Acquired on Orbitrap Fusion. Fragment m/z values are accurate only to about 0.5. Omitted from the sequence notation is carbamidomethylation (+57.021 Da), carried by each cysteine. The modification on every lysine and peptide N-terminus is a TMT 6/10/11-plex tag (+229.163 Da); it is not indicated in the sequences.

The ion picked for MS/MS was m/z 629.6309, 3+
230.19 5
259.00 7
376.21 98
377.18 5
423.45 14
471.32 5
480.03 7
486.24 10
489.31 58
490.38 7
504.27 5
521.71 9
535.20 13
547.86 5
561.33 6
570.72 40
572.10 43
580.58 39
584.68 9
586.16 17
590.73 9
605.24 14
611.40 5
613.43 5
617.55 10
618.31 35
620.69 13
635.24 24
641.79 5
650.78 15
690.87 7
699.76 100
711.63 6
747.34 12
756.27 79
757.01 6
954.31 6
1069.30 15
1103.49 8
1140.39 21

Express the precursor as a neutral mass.
1885.871 Da, found by subtracting 1.00728 from the m/z and multiplying the difference by 3.

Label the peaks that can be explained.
{"376.21": "y1+", "489.31": "y2+", "618.31": "y3+", "747.34": "y4+", "954.31": "b6+", "1069.30": "b7+", "535.20": "b7++", "1140.39": "b8+", "570.72": "b8++", "635.24": "b9++", "699.76": "b10++", "756.27": "b11++", "471.32": "y2-H2O+", "486.24": "b7-H3PO4++", "521.71": "b8-H3PO4++", "586.16": "b9-H3PO4++", "650.78": "b10-H3PO4++", "690.87": "b10-H2O++", "377.18": "y1+ iso1", "490.38": "y2+ iso1"}

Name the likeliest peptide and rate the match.
NADS[+79.9663]QEDAEELK
Confidence: 0.99
Alternative assignments: none in contention

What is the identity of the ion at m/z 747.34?
The peak at m/z 747.34 is y4+: the last 4 residues (EELK), charge 1+.

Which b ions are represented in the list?
b6, b7, b8, b9, b10 and b11.

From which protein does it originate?
Junctional cadherin 5-associated protein (JCAD, Q9P266), residues 1278 to 1289.